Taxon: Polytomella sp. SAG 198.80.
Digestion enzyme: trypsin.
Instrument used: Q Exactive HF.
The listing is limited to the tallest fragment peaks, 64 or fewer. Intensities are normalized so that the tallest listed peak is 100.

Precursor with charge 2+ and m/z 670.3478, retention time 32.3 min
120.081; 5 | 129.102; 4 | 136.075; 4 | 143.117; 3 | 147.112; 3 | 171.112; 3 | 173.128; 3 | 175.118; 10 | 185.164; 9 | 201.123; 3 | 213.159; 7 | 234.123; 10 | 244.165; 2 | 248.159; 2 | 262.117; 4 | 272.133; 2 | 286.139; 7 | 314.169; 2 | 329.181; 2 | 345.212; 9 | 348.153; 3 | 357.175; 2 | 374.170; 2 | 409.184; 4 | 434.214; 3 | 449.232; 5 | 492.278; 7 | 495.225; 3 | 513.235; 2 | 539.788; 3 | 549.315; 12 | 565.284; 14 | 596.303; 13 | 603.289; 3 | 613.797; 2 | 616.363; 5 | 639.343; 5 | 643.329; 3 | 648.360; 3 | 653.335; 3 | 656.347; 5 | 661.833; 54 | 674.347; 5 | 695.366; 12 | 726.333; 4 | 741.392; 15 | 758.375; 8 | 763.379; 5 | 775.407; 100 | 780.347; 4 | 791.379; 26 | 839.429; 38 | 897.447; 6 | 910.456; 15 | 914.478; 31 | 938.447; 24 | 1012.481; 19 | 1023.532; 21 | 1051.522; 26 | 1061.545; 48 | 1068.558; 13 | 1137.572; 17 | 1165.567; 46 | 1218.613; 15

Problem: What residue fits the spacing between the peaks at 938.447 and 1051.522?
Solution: Subtraction gives 113.075, which matches the residue mass of leucine or isoleucine (L/I) (113.084).

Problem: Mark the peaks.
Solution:
m/z 175.118: y1
m/z 549.315: y4
m/z 775.407: y6
m/z 539.788: y8++
m/z 262.117: b2
m/z 409.184: b3
m/z 565.284: b4
m/z 791.379: b6
m/z 938.447: b7
m/z 1051.522: b8
m/z 1165.567: b9
m/z 272.133: y2-NH3
m/z 758.375: y6-NH3
m/z 914.478: y7-NH3
m/z 1061.545: y8-NH3
m/z 234.123: a2
m/z 763.379: a6
m/z 910.456: a7
m/z 1023.532: a8
m/z 1137.572: a9
m/z 661.833: precursor-NH3++
m/z 374.170: internal-PEF
m/z 120.081: imm(F)

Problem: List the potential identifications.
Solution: NFFRPEFLNR, 99%

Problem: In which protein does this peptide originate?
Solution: Clp R domain-containing protein (PPAR00522_LOCUS14104, A0A7S0V3A7, Polytomella parva), residues 744 to 753.

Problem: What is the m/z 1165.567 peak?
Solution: m/z 1165.567 is assigned as b9, that is, the first 9 residues (NFFRPEFLN), charge 1+.